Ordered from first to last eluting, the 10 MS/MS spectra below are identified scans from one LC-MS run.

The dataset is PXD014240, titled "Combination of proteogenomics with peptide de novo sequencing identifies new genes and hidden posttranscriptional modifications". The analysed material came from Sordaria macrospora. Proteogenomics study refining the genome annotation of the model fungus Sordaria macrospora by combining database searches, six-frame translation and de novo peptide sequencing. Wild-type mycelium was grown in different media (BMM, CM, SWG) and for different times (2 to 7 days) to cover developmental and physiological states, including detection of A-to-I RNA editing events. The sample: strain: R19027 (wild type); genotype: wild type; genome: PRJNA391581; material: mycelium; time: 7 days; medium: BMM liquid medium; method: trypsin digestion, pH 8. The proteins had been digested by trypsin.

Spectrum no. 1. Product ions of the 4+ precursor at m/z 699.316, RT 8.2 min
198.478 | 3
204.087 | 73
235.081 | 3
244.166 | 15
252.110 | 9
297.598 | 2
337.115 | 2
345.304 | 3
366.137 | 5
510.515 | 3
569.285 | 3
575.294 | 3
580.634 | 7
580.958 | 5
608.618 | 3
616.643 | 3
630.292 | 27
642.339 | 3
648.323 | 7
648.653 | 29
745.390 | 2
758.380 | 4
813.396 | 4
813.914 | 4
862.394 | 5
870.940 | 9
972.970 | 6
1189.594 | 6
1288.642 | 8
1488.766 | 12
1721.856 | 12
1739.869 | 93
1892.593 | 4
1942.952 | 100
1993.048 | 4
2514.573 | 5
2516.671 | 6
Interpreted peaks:
204.087: HexNAc oxonium
235.081: b2-NH3
244.166: y2
252.110: b2
366.137: HexHexNAc oxonium
580.634: Y0 3+
630.292: y5
648.323: Y1 3+
758.380: y6
1189.594: y11
1288.642: y12
1488.766: y14
1739.869: Y0
1942.952: Y1
Candidate: N(+1054.37)HSIVTSTAAKPC(+57.02)EPK (probable)
Taxon: Sordaria macrospora; Residues the ladder does not order: N1-H2, S3-I4, T6-A10, P12-E14, P15-K16

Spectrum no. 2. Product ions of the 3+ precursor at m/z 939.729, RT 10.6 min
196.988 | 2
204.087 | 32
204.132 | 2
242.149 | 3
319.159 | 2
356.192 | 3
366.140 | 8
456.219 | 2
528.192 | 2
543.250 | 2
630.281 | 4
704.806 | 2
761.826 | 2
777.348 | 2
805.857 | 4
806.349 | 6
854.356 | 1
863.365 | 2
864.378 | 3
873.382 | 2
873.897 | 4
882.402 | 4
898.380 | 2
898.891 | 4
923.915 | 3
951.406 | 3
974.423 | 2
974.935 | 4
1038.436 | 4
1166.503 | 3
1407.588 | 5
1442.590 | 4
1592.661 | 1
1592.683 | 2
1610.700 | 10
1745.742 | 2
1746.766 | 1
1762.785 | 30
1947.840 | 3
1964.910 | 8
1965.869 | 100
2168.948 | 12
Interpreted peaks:
204.087: HexNAc oxonium
204.132: y2
242.149: b3
319.159: y3
356.192: b4
366.140: HexHexNAc oxonium
456.219: y4
528.192: Hex2HexNAc oxonium
543.250: y5
630.281: y6
777.348: y7
864.378: y8
882.402: b10-NH3
951.406: y9
1038.436: y10
1407.588: y14
1592.683: y16
1762.785: Y0
1965.869: Y1
2168.948: Y2
Candidate: AVANPASN(+1054.37)SSSFSSHDGK (probable)
Taxon: Sordaria macrospora; Residues the ladder does not order: A1-V2, P5-N8, G17-K18

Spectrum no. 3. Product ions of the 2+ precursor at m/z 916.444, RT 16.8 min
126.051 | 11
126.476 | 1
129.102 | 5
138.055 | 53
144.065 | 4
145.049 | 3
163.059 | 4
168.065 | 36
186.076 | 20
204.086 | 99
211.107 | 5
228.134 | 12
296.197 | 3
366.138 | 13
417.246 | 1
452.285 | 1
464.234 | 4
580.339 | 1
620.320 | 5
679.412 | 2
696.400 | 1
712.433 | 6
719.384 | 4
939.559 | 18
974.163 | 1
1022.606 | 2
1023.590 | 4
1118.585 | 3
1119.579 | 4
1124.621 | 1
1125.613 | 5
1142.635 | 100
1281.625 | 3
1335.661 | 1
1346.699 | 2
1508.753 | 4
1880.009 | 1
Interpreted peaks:
129.102: y1-H2O
138.055: HexNAc fragment oxonium
144.065: HexNAc fragment oxonium
168.065: HexNAc-2H2O oxonium
186.076: HexNAc-H2O oxonium
204.086: HexNAc oxonium
211.107: b2-NH3
228.134: b2
296.197: int PVV
366.138: HexHexNAc oxonium
417.246: y4
452.285: int PVVGV
580.339: b6
679.412: b7
712.433: y7
939.559: Y0
1142.635: Y1
Candidate: VQPVVGVN(+892.32)K (probable)
Taxon: Sordaria macrospora; Residues the ladder does not order: V1-Q2, P3-V5, N8-K9

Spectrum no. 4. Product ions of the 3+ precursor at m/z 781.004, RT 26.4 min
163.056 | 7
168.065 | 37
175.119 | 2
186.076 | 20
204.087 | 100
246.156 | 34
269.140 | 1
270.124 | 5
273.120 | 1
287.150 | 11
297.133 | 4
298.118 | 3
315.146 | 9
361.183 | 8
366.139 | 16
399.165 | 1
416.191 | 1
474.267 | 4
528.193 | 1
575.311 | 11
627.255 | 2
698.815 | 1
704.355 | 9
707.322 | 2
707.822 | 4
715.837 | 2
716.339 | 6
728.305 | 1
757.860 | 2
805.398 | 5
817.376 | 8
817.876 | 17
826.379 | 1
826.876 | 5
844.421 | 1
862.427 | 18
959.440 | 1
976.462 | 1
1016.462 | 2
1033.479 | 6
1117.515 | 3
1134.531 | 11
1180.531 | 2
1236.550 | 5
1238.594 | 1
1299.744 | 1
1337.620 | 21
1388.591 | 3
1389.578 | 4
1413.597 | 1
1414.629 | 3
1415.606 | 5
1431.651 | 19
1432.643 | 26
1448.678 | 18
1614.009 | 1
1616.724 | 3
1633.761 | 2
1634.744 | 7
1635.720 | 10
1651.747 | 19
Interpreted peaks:
168.065: HexNAc-2H2O oxonium
175.119: y1
186.076: HexNAc-H2O oxonium
204.087: HexNAc oxonium
246.156: y2
273.120: int TGN
287.150: a2
297.133: b2-H2O
298.118: b2-NH3
315.146: b2
361.183: y3
366.139: HexHexNAc oxonium
399.165: b3-NH3
416.191: b3
474.267: y4
528.193: Hex2HexNAc oxonium
575.311: y5
627.255: b6-NH3
704.355: y6
728.305: b7-NH3
805.398: y7
826.379: Y1 2+
844.421: y8-H2O
862.427: y8
959.440: y9-NH3
976.462: y9
1016.462: y10-NH3
1033.479: y10
1117.515: y11-NH3
1134.531: y11
1448.678: Y0
1651.747: Y1
Candidate: QWTGN(+892.32)GTETLDAR (probable)
Taxon: Sordaria macrospora; Residues the ladder does not order: Q1-W2

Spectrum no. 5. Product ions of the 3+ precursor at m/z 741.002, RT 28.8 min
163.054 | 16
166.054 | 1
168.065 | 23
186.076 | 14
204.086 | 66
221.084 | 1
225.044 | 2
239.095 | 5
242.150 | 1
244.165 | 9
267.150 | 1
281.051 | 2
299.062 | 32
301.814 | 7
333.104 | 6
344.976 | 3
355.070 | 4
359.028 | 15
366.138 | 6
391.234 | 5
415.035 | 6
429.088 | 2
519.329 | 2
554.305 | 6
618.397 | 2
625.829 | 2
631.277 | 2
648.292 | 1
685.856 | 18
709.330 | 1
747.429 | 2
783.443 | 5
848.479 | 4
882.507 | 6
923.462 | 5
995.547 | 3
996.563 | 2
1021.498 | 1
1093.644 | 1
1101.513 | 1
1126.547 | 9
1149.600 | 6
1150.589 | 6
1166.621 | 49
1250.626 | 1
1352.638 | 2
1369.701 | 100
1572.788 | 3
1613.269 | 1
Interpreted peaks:
168.065: HexNAc-2H2O oxonium
186.076: HexNAc-H2O oxonium
204.086: HexNAc oxonium
244.165: y2
366.138: HexHexNAc oxonium
391.234: y3
519.329: y4
618.397: y5
631.277: b6-NH3
648.292: b6
747.429: y6
848.479: y7
923.462: b8
995.547: y8
1166.621: Y0
1369.701: Y1
1572.788: Y2
Candidate: GN(+1054.37)FTEVKFPK (probable)
Taxon: Sordaria macrospora; Residues the ladder does not order: G1-N2, P9-K10

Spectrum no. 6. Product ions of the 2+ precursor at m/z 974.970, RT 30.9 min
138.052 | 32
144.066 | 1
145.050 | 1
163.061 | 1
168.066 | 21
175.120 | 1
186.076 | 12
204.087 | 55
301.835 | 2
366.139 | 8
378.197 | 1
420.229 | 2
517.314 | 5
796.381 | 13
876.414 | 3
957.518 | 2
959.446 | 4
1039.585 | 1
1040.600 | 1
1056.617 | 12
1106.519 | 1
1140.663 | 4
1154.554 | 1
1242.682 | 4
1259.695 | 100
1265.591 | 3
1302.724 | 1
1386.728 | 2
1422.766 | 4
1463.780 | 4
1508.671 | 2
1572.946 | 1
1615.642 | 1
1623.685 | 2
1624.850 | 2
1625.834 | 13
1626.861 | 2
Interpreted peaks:
144.066: HexNAc fragment oxonium
168.066: HexNAc-2H2O oxonium
175.120: y1
186.076: HexNAc-H2O oxonium
204.087: HexNAc oxonium
366.139: HexHexNAc oxonium
517.314: y5
1056.617: Y0
1259.695: Y1
1624.850: Y3
Candidate: LAAAN(+892.32)VSLAAR (probable)
Taxon: Sordaria macrospora; Residues the ladder does not order: L1-V6, S7-A10

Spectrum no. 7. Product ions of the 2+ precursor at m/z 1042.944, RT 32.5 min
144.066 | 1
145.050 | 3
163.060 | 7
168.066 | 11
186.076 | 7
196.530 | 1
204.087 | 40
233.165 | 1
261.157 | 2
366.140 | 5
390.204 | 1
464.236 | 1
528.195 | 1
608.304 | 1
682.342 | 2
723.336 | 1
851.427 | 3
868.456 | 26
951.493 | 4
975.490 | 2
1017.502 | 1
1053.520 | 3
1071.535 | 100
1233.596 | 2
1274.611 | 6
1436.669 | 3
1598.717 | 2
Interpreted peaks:
144.066: HexNAc fragment oxonium
168.066: HexNAc-2H2O oxonium
186.076: HexNAc-H2O oxonium
204.087: HexNAc oxonium
233.165: a2
261.157: b2
366.140: HexHexNAc oxonium
390.204: b3
528.195: Hex2HexNAc oxonium
608.304: b5
868.456: Y0
1071.535: Y1
1274.611: Y2
1436.669: Y3
1598.717: Y4
Candidate: LFEFAN(+1216.42)K (probable)
Taxon: Sordaria macrospora; Residues the ladder does not order: L1-F2, F4-A5, N6-K7

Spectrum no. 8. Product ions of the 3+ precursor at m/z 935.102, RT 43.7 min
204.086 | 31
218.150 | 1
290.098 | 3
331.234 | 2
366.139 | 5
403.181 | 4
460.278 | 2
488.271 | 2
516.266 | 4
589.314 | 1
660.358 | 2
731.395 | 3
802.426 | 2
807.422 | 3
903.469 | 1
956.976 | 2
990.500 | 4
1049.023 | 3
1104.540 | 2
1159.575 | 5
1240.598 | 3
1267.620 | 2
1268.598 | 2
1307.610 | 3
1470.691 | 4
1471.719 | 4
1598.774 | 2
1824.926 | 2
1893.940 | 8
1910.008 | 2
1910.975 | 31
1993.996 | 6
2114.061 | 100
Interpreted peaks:
204.086: HexNAc oxonium
218.150: y2
290.098: b3
331.234: y3
366.139: HexHexNAc oxonium
403.181: b4
460.278: y4
488.271: a5
516.266: b5
589.314: y5
660.358: y6
731.395: y7
802.426: y8
807.422: b7
903.469: y9
990.500: y10
1104.540: y11
1267.620: y12
1910.975: Y0
2114.061: Y1
Candidate: SSDLLKYN(+892.32)STAAAEELAK (probable)
Taxon: Sordaria macrospora; Residues the ladder does not order: S1-D3, A17-K18

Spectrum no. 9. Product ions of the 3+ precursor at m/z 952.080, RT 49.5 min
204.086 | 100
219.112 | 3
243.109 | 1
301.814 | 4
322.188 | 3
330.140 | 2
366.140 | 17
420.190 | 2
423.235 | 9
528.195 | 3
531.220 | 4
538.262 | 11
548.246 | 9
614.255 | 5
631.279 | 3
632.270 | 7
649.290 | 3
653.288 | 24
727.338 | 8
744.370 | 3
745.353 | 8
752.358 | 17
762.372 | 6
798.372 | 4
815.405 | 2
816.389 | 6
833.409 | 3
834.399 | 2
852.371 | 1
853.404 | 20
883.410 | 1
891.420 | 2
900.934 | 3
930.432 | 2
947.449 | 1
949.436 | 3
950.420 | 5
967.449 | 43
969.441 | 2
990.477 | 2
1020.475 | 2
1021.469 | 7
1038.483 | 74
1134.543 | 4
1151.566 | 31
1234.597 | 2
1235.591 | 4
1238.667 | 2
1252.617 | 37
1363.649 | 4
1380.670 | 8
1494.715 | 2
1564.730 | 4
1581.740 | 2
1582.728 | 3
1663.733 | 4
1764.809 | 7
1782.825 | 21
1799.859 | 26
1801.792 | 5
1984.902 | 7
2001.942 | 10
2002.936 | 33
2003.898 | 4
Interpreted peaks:
204.086: HexNAc oxonium
219.112: b2
243.109: int NQ
322.188: y2
330.140: int SNQ
366.140: HexHexNAc oxonium
420.190: b4
423.235: y3
528.195: Hex2HexNAc oxonium
531.220: b5-NH3
538.262: y4
548.246: b5
631.279: b6-H2O
632.270: b6-NH3
649.290: b6
653.288: y5
744.370: b7-H2O
745.353: b7-NH3
752.358: y6
762.372: b7
815.405: b8-H2O
816.389: b8-NH3
833.409: b8
853.404: y7
930.432: b9-NH3
947.449: b9
949.436: y8-H2O
950.420: y8-NH3
967.449: y8
1020.475: y9-H2O
1021.469: y9-NH3
1038.483: y9
1134.543: y10-NH3
1151.566: y10
1234.597: y11-H2O
1235.591: y11-NH3
1252.617: y11
1363.649: y12-NH3
1380.670: y12
1494.715: y13
1564.730: y14-NH3
1581.740: y14
1799.859: Y0
2002.936: Y1
Candidate: FASN(+1054.37)QTLANTVDDTFR (probable)
Taxon: Sordaria macrospora; Residues the ladder does not order: F1-A2, F15-R16

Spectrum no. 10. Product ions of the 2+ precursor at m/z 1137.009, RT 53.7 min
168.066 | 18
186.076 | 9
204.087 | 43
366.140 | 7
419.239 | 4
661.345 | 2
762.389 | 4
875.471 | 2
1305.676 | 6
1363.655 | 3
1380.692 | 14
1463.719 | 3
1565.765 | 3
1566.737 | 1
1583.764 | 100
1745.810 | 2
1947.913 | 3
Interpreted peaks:
168.066: HexNAc-2H2O oxonium
186.076: HexNAc-H2O oxonium
204.087: HexNAc oxonium
366.140: HexHexNAc oxonium
419.239: y3
661.345: y5
762.389: y6
875.471: y7
1380.692: Y0
1583.764: Y1
Candidate: YDLN(+892.32)LTNQPFR (probable)
Taxon: Sordaria macrospora; Residues the ladder does not order: Y1-N4, N7-Q8, P9-R11